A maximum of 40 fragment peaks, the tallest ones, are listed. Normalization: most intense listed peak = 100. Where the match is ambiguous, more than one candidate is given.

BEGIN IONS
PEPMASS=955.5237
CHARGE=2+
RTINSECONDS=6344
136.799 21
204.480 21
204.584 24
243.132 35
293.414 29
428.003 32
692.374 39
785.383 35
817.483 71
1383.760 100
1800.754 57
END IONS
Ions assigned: y7 817.483 | y12 1383.760 | y12^2+ 692.374 | b2 243.132
Sequence: IEANVPLNNQPALELFK (60%)

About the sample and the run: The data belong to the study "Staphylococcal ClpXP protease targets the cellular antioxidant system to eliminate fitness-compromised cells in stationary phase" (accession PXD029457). Taxon: Staphylococcus aureus. The digestion used trypsin. The instrument used was Orbitrap Fusion Lumos.